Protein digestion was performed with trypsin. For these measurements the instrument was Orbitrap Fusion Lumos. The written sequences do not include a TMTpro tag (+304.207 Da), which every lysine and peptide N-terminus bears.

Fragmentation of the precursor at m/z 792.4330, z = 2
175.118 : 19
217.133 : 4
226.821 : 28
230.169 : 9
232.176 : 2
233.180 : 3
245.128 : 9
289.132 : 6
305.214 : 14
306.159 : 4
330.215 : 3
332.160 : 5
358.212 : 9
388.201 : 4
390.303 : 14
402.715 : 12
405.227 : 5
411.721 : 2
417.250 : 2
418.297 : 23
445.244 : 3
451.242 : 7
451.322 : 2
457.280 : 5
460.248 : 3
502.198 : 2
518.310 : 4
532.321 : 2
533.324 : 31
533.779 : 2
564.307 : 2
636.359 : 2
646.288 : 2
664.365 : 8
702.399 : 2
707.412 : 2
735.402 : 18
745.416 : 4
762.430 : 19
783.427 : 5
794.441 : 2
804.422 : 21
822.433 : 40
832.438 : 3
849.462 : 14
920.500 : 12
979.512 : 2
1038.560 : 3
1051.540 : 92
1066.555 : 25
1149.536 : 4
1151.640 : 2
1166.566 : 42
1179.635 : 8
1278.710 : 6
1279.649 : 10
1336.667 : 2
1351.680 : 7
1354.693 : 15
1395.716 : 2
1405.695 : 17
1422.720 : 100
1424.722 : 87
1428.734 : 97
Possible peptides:
  IDMASPFIVMR (confidence 0.99)
Theoretical neutral mass: 1582.8536 Da | Precursor mass error: -1.4 ppm | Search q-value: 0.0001 | Observed mass: 1582.851 Da | Order not shown by the fragments: P6-F7
Fragment matches: y1 (175.12), int. PF-CO (217.13), int. PF (245.13), y2-NH3 (289.13), whole tag (305.21), y2 (306.16), int. SPF (332.16), int. PFI (358.21), y3-NH3 (388.20), a1 (390.30), y3 (405.23), b1 (418.30), int. SPFI (445.24), int. PFIV (457.28), y4 (518.31), b2 (533.32), b3 (664.37), b4 (735.40), y6 (762.43), precursor-H2O++ (783.43), a5 (794.44), b5-H2O (804.42), b5 (822.43), y7-NH3 (832.44), y7 (849.46), y8 (920.50), a7 (1038.56), y9 (1051.54), b7 (1066.56), y10-NH3 (1149.54), a8 (1151.64), y10 (1166.57), b8 (1179.64), b9 (1278.71)